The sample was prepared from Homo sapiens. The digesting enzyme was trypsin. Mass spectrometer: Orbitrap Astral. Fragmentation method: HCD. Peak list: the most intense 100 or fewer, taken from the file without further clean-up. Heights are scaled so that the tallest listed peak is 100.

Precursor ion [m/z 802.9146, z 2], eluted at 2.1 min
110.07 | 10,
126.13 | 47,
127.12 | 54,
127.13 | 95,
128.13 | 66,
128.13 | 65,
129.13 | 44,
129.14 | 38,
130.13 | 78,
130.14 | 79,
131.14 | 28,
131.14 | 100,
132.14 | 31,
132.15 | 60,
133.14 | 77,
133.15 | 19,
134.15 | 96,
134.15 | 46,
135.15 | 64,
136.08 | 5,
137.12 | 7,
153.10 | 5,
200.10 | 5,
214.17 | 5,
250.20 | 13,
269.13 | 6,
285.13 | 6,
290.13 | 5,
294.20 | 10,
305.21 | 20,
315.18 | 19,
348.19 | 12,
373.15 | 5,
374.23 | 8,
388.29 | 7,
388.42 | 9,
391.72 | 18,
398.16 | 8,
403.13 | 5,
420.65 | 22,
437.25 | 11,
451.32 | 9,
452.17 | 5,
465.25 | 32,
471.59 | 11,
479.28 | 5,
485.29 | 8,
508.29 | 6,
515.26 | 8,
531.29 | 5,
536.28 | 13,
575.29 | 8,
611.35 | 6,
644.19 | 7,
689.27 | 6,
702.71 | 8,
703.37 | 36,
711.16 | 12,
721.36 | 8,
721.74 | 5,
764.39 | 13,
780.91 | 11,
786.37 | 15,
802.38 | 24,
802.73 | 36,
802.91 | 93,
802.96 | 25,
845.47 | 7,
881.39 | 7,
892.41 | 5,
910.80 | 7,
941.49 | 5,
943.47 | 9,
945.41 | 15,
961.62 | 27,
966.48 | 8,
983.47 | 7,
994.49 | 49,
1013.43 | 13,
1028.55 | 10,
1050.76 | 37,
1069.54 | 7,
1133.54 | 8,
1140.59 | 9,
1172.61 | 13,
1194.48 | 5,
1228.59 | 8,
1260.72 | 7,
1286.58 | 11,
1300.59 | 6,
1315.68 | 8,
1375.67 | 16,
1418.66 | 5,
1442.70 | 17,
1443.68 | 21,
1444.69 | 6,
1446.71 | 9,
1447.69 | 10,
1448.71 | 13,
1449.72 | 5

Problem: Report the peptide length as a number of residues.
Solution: The peptide has 8 residues.

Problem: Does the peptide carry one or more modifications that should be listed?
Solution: Yes. To be listed: a TMTpro tag on the N-terminus, carbamidomethylation on C1, carbamidomethylation on C5, carbamidomethylation on C7 and a TMTpro tag on K8.

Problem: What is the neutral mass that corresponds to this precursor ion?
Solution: 1603.815 Da, obtained as 2 × (m/z − 1.00728).

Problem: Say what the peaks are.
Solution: 451.32 y1+ +K(tmtpro), 611.35 y2+ +C(cam), 941.49 y5+ +GC(cam)I, 1069.54 y6+ +Q, 1140.59 y7+ +A, 465.25 b1+ +(tmtpro)-C(cam), 536.28 b2+ +A, 721.36 b4+ +QG, 881.39 b5+ +C(cam), 994.49 b6+ +I, 437.25 a1+, 508.29 a2+, 966.48 a6+, 802.91 parent++, 305.21 tag ion, 126.13 reporter ion, 127.12 reporter ion, 127.13 reporter ion, 128.13 reporter ion, 128.13 reporter ion, 129.13 reporter ion, 129.14 reporter ion, 130.13 reporter ion, 130.14 reporter ion, 131.14 reporter ion, 131.14 reporter ion, 132.14 reporter ion, 132.15 reporter ion, 133.14 reporter ion, 133.15 reporter ion, 134.15 reporter ion, 134.15 reporter ion, 135.15 reporter ion

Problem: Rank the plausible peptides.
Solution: (tmtpro)-C(cam)AQGC(cam)IC(cam)K(tmtpro)
Match probability: 99%

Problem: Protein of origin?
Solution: Metallothionein-2 (MT2A, P02795), residues 44 to 51; the same sequence is also encoded elsewhere (other genes: 4).